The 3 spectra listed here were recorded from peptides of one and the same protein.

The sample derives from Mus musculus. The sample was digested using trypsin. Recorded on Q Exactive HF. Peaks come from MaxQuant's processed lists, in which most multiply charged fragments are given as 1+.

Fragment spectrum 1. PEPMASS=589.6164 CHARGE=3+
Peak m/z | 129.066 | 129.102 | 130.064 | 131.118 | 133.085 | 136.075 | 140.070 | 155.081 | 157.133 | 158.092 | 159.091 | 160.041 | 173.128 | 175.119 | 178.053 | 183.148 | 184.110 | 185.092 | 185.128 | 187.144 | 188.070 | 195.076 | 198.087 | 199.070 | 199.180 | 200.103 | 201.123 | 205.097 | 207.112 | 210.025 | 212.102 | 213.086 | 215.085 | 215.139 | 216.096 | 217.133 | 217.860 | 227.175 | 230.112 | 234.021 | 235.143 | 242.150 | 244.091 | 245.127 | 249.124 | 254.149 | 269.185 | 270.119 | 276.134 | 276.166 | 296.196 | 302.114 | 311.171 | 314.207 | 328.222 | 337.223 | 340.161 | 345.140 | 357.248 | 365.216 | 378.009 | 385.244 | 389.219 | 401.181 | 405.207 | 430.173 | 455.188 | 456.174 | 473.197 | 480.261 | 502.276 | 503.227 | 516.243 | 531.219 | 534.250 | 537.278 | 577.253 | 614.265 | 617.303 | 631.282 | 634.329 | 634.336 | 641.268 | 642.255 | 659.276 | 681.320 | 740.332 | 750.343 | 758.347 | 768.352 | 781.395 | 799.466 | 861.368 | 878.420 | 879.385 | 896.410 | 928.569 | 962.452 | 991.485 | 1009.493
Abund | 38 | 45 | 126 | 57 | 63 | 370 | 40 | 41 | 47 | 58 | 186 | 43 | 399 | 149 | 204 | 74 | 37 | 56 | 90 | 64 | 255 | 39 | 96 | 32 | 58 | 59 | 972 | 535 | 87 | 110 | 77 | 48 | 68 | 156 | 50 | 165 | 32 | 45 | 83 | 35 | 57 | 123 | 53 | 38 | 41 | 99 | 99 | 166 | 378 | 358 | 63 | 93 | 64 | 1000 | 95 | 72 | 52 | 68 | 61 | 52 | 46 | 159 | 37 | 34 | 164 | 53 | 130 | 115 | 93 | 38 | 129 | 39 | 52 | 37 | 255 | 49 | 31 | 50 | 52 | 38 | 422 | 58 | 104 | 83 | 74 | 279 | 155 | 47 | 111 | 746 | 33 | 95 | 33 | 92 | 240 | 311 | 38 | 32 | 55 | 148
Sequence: QTQDWVLQSFEETR
ID confidence: 99%
Fragment annotation:
* 158.092 = y1-NH3
* 159.091 = immonium W
* 175.119 = y1
* 212.102 = b2-H2O
* 213.086 = b2-NH3
* 230.112 = b2
* 276.166 = y2
* 340.161 = b3-H2O
* 345.140 = TQD internal
* 401.181 = DWV internal
* 405.207 = y3
* 430.173 = QDW internal
* 455.188 = b4-H2O
* 456.174 = b4-NH3
* 473.197 = b4
* 516.243 = y4-H2O
* 531.219 = TQDW internal
* 534.250 = y4
* 631.282 = a5
* 641.268 = b5-H2O
* 642.255 = b5-NH3
* 659.276 = b5
* 681.320 = y5
* 740.332 = b6-H2O
* 750.343 = y6-H2O
* 758.347 = b6
* 768.352 = y6
* 879.385 = y7-NH3
* 896.410 = y7
* 991.485 = y8-H2O
* 1009.493 = y8

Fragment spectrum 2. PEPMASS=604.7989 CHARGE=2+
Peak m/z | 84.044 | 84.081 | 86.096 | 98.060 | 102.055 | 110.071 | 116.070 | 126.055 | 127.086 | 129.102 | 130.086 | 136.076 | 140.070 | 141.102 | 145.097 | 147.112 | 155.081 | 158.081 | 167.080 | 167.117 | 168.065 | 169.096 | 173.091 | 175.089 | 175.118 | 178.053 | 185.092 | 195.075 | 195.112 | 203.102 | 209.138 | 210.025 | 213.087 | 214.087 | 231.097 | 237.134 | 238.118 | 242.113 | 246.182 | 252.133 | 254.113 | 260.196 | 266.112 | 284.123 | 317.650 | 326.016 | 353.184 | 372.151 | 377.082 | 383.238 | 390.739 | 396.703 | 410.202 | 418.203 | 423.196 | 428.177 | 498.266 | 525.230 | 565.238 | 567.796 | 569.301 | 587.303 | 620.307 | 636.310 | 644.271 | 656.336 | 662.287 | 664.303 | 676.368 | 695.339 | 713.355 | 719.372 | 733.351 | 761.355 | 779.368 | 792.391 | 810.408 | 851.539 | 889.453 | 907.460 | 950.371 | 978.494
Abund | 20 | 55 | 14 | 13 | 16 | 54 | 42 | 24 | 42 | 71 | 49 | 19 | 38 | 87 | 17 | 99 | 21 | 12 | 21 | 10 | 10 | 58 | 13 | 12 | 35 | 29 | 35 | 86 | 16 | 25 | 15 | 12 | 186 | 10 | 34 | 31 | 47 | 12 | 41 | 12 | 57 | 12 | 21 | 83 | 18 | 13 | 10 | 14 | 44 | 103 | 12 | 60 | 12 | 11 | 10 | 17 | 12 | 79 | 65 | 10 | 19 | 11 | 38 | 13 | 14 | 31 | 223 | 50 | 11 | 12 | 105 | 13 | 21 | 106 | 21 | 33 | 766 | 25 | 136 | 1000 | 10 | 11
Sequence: ETAPPGSADHVK
ID confidence: 99%
Fragment annotation:
* 84.044 = immonium E-H2O
* 84.081 = immonium K-NH3
* 102.055 = a1
* 110.071 = immonium H
* 127.086 = PG-CO internal
* 129.102 = y1-H2O
* 130.086 = y1-NH3
* 141.102 = AP-CO internal
* 145.097 = TA-CO internal
* 147.112 = y1
* 155.081 = PG internal
* 167.117 = PP-CO internal
* 169.096 = AP internal
* 173.091 = TA internal
* 195.112 = PP internal
* 203.102 = a2
* 209.138 = HV-CO internal
* 213.087 = b2-H2O
* 231.097 = b2
* 237.134 = HV internal
* 242.113 = PGS internal
* 246.182 = y2
* 252.133 = PPG internal
* 284.123 = b3-H2O
* 383.238 = y3
* 396.703 = y8-H2O(2+)
* 410.202 = PPGSA internal
* 423.196 = ADHV internal
* 428.177 = PGSAD internal
* 498.266 = y4
* 525.230 = PPGSAD internal
* 565.238 = PGSADH internal
* 569.301 = y5
* 656.336 = y6
* 695.339 = y7-H2O
* 713.355 = y7
* 792.391 = y8-H2O
* 810.408 = y8
* 889.453 = y9-H2O
* 907.460 = y9
* 978.494 = y10

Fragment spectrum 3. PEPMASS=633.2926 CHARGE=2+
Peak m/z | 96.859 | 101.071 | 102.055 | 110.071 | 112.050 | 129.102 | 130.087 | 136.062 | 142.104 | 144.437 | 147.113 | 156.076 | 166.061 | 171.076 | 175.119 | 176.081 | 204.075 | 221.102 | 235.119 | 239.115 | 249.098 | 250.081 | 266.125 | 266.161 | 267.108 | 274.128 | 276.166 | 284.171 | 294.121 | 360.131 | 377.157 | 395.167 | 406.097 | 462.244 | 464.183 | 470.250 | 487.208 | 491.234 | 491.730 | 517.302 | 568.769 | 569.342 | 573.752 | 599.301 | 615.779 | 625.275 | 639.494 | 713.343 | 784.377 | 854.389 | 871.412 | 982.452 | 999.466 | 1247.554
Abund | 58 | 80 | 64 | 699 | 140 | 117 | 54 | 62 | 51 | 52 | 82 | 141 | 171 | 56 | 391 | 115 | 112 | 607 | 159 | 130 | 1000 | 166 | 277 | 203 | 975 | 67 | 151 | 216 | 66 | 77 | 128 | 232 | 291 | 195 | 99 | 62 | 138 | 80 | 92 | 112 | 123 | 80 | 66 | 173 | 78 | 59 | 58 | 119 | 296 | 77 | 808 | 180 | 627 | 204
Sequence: EHQSANHWTR
ID confidence: 99%
Fragment annotation:
* 101.071 = immonium Q
* 102.055 = a1
* 110.071 = immonium H
* 175.119 = y1
* 239.115 = a2
* 249.098 = b2-H2O
* 266.125 = HQ internal
* 267.108 = b2
* 276.166 = y2
* 377.157 = b3-H2O
* 395.167 = b3
* 462.244 = y3
* 464.183 = b4-H2O
* 491.234 = y8-H2O(2+)
* 491.730 = y8-NH3(2+)
* 568.769 = y9(2+)
* 599.301 = y4
* 713.343 = y5
* 784.377 = y6
* 854.389 = y7-NH3
* 871.412 = y7
* 982.452 = y8-NH3
* 999.466 = y8

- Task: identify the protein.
  Cingulin (Cgn, P59242).

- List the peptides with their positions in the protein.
  EHQSANHWTR (222-231), QTQDWVLQSFEETR (260-273), ETAPPGSADHVK (292-303).

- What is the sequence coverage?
  Of the 1191 residues in the protein, the peptides cover 36, or 3%.